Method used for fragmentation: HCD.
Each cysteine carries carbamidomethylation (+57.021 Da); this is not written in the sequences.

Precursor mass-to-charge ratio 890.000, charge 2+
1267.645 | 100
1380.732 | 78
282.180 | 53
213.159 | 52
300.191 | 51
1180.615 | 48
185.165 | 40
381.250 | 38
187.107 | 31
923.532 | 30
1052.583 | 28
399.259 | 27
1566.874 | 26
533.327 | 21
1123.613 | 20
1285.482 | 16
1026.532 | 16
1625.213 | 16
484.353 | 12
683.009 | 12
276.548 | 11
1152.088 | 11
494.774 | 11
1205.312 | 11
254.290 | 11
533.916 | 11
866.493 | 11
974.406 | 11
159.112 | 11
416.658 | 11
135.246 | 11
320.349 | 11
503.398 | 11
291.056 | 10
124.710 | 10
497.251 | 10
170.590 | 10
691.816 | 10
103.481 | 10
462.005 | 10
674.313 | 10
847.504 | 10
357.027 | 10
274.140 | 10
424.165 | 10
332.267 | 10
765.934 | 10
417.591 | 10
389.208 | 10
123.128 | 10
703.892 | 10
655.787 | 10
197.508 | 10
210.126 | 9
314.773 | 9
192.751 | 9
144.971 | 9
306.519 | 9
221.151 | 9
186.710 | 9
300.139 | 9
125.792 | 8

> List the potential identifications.
LVSVLSGAEGSFVSSLVK
Match confidence: 0.99

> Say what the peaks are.
int. VS-CO	159.112
a2+	185.165
int. VS	187.107
b2+	213.159
int. VSS	274.140
b3-H2O+	282.180
b3+	300.191
b4-H2O+	381.250
b4+	399.259
y5+	533.327
y8+	866.493
y12+	1180.615
y13+	1267.645
y14+	1380.732

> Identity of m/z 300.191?
m/z 300.191 corresponds to b3+, i.e. the first 3 residues (LVS), charge 1+.

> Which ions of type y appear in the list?
y5, y8, y12, y13 and y14.

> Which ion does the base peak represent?
m/z 1267.645 = y13+; the last 13 residues (SGAEGSFVSSLVK), charge 1+.